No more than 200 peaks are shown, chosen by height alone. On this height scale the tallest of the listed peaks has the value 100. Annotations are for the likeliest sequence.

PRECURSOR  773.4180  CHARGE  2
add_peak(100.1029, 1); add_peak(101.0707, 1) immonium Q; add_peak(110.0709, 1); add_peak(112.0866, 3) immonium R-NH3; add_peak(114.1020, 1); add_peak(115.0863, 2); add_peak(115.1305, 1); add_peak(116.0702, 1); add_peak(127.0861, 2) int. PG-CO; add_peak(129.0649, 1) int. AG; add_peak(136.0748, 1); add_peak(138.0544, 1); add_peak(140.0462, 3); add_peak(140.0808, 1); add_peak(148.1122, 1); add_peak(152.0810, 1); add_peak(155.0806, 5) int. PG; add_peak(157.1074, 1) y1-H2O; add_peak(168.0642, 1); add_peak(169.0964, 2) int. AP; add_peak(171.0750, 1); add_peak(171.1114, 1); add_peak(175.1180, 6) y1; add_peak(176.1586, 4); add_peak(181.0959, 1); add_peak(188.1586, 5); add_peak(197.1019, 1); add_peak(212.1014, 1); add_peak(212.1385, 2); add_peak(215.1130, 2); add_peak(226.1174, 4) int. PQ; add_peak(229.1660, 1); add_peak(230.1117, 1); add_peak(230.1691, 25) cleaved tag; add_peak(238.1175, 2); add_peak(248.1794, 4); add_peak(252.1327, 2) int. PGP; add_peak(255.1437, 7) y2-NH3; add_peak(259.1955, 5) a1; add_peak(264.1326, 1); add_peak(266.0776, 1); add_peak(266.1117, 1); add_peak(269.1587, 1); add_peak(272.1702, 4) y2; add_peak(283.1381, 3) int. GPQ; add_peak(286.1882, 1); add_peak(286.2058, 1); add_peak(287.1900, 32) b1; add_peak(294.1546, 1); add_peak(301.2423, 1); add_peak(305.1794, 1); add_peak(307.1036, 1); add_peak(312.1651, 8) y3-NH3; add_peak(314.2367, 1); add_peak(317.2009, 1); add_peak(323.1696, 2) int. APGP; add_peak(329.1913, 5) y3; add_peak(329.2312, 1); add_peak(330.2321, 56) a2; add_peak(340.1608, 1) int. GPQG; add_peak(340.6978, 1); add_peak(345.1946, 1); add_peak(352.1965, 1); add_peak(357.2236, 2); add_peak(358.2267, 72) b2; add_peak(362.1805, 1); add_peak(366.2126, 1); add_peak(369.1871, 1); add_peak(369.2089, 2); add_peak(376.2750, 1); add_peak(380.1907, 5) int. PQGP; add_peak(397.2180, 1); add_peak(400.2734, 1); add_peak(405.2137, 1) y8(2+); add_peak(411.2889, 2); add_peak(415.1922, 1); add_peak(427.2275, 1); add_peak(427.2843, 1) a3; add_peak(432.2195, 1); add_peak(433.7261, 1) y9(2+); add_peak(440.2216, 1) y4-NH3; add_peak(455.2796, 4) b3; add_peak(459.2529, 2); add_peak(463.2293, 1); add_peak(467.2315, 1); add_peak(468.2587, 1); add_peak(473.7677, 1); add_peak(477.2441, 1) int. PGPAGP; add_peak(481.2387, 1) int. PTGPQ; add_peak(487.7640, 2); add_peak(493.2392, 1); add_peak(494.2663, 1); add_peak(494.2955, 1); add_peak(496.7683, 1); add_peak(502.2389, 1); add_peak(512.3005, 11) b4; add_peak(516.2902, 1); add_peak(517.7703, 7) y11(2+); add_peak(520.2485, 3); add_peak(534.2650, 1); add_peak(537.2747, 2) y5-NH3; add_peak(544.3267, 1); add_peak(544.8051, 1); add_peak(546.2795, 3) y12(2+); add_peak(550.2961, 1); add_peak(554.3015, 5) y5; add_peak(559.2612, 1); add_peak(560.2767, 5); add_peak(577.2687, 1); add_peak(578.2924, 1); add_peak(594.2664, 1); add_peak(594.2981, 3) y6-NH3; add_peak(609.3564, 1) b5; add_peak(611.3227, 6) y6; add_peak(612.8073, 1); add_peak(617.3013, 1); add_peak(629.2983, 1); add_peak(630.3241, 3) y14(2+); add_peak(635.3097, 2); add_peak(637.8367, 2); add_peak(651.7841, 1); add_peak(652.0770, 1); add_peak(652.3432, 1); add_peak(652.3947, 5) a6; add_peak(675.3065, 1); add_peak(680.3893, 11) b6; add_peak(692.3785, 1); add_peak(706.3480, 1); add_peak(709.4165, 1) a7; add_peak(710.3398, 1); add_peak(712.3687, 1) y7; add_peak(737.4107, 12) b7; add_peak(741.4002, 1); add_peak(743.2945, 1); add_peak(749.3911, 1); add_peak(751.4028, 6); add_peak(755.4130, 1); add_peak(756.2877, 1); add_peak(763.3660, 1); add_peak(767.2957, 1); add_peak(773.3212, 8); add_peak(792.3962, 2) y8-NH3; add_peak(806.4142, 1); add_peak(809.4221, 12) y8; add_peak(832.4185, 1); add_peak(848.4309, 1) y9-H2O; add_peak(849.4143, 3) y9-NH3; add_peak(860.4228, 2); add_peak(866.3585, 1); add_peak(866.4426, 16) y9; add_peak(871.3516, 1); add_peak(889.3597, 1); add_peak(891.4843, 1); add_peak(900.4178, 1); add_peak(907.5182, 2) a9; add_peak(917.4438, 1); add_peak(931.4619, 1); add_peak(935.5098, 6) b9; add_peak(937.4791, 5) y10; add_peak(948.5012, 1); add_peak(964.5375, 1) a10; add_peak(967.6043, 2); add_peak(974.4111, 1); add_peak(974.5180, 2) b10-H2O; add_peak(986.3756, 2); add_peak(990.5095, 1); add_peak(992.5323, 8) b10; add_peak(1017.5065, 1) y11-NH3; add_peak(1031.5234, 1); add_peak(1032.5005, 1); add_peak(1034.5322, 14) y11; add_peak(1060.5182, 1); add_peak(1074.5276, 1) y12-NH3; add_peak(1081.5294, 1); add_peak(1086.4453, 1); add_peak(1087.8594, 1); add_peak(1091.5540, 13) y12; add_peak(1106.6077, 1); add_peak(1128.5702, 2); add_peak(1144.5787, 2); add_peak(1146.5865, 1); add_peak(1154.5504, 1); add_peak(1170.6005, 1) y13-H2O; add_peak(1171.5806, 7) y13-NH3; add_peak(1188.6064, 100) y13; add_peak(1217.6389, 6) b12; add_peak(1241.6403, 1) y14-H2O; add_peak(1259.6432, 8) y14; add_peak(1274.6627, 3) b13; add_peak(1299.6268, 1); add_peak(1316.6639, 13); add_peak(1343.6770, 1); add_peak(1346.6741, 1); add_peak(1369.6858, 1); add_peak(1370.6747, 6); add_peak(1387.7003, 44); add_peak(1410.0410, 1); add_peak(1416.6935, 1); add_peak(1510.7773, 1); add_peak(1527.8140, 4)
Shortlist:
1) [+229.1629]-GAPGPAGPTGPQGPR (confident)
Molecular formula: C64[13C]4H109N20[15N]O20 | Theoretical neutral mass: 1544.8262 Da | Mass error: -3.1 ppm | Explained intensity: 72% | Bonds covered: 13 of 14 | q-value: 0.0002 | Order not shown by the fragments: P11-Q12

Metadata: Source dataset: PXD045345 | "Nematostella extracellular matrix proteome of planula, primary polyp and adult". The sample comes from Nematostella vectensis. The sample: material: decellularized mesoglea (extracellular matrix). Digestion of the proteins employed trypsin. The mass spectrometer was Q Exactive.